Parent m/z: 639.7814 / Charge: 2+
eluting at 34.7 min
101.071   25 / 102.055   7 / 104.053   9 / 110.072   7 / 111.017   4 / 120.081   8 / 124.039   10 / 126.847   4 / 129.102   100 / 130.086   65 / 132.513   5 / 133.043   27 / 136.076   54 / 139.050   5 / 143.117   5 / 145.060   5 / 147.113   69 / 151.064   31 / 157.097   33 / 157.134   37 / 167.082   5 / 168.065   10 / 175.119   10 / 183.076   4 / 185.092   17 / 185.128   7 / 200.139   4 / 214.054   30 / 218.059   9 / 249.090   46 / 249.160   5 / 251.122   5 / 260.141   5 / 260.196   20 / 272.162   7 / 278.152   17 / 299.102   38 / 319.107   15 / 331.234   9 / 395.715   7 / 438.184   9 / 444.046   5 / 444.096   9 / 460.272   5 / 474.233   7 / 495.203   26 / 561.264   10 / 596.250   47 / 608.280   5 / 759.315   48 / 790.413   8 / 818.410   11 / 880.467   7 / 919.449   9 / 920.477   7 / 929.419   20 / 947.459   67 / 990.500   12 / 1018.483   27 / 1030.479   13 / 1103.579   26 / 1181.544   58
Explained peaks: {"y1": 147.11, "y2": 278.15, "y3": 438.18, "y4": 495.20, "y5": 596.25, "y6": 759.32, "y8": 929.42, "y9": 1030.48, "b2": 249.09, "y1-H2O": 129.10, "y1-NH3": 130.09, "y2-H2O": 260.14, "b2-CH4SO": 185.09, "internal TGL": 272.16, "internal TGC[Carbamidomethyl]": 319.11, "Imm-M": 104.05, "Imm-C(cam)": 133.04, "Imm-Y": 136.08}
Best match: TM[Oxidation]TGLYTGC[Carbamidomethyl]MK 99%
Calculated mass: 1277.5454 Da | Explained intensity: 49% | Bonds covered: 8 of 10 | From protein: Phosphoenolpyruvate carboxykinase [GTP] (pckG, A0A0B7H049) | Position in protein: 101-111 | Neutral mass: 1277.548 Da | Residues whose order the peaks leave open: T1-M2, G4-L5
Likely also present: SGGSRYPIEALK (2+), giving b2 145.06, y2 260.20, y3 331.23, y4 460.27, b6 608.28, b8 818.41, b9 947.46

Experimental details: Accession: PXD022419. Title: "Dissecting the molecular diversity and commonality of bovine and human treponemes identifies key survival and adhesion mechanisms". The sample: material: cell pellet. The proteins were cleaved with trypsin. Acquired on Q Exactive.